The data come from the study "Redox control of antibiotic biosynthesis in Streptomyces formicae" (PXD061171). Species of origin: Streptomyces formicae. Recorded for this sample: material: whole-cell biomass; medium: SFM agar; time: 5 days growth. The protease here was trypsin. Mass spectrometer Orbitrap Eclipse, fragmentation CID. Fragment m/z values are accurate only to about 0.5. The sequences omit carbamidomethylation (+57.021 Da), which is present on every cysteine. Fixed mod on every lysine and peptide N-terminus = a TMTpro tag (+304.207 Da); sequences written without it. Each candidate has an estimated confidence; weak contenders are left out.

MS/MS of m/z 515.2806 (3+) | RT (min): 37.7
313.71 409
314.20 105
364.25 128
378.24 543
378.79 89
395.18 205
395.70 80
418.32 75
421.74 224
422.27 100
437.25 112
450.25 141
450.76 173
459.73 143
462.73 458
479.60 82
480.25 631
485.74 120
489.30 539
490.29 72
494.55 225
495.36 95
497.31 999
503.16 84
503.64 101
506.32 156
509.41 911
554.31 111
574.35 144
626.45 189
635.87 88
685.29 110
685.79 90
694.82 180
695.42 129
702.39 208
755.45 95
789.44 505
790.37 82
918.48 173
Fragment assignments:
437.25: y(3)
574.35: y(4)
702.39: y(6)
789.44: y(7)
395.18: y(7)++
918.48: y(8)
459.73: y(8)++
418.32: b(1)
489.30: b(2)
626.45: b(3)
313.71: b(3)++
755.45: b(4)
378.24: b(4)++
421.74: b(5)++
450.25: b(6)++
485.74: b(7)++
554.31: b(8)++
635.87: b(9)++
685.29: b(10)++ or y(6)-NH3
509.41: precursor-H2O+++
490.29: b(2) iso1
790.37: y(7) iso1
Call: IAHESGAHYVR (0.99)
Modified residues: only the fixed ones
Molecular formula: C62[13C]7H107N19[15N]2O19
Precursor error: -1.8 ppm
Bonds covered: 9 of 10
Precursor neutral mass: 1542.820 Da
Order not shown by the fragments: V10-R11